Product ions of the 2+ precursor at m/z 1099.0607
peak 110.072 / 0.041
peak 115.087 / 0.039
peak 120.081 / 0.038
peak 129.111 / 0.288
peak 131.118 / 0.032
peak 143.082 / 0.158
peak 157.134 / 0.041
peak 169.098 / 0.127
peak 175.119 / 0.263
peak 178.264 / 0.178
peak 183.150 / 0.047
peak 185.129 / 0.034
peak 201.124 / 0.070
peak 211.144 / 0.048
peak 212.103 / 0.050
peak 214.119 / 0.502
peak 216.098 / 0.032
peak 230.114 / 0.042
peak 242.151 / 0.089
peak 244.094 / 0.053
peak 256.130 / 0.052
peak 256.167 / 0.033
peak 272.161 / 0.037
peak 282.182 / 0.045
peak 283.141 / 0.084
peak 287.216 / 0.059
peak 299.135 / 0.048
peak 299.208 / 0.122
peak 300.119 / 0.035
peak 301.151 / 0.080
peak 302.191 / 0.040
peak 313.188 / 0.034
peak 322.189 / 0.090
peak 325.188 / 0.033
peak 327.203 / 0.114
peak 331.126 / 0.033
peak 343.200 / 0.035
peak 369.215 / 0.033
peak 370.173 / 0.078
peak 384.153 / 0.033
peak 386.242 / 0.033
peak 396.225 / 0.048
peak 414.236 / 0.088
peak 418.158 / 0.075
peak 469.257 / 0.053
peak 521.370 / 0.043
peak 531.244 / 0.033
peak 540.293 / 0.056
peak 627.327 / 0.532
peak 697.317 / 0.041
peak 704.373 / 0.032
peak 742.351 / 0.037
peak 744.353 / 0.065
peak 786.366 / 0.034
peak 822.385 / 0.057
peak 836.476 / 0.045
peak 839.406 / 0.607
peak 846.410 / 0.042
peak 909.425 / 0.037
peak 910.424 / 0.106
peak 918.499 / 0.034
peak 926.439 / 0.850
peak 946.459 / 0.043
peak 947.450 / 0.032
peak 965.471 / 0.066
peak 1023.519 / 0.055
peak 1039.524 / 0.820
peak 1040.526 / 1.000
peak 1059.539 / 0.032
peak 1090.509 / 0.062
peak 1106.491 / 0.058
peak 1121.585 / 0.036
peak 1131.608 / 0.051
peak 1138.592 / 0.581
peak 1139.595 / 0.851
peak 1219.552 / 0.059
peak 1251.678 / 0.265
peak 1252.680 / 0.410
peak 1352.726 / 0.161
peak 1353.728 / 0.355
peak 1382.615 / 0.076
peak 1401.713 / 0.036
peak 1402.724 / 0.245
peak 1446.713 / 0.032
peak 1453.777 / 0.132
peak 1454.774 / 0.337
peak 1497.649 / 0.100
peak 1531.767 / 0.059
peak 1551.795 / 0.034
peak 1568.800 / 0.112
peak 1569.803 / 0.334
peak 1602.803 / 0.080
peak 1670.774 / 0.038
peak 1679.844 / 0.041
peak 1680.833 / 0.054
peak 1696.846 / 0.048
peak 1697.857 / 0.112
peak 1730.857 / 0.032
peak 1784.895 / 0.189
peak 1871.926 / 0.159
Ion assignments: y1 = 175.119, y2 = 322.189, y3 = 469.257, y4 = 540.293, y5 = 627.327, y6 = 742.351, y7 = 839.406, y8 = 926.439, y9 = 1039.524, y10 = 1138.592, y11 = 1251.678, y12 = 1352.726, y13 = 1453.777, y14 = 1568.800, y15 = 1696.846, b2 = 143.082, b3 = 214.119, b4 = 327.203, b5 = 414.236, b8 = 744.353, b10 = 946.459, b11 = 1059.539, y7-NH3 = 822.385, y15-NH3 = 1679.844, b5-H2O = 396.225, a2 = 115.087, a4 = 299.208, a5 = 386.242, int AL-CO = 157.134, int AL = 185.129, int LS = 201.124, int SQ = 216.098, int QD = 244.094, int AAL = 256.167, int ALS = 272.161, int SPD = 300.119, int SQD = 331.126, int AALS = 343.200, int SSQD = 418.158, imm(F) = 120.081, y9 13C = 1040.526, y15-NH3 13C = 1680.833
Possible peptides:
1. AAALSSQDTTLVLSPDSAFFR: 0.99
Modifications: none | Monoisotopic mass: 2196.1063 Da | Bonds covered: 19 of 20 | Source protein: Protein HflC (hflC, Q2K6H1) | Residues: 265-285 | Protein's organism: Rhizobium etli | Neutral mass: 2196.107 Da

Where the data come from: Sample from Rhizobium etli CFN 42. Sample details: strain: CFN42; material: free-living cells; setting: free-living culture; time: 6 h growth; medium: minimal medium with ammonium chloride and succinate. The digesting enzyme was trypsin. Run on LTQ, fragmented with HCD.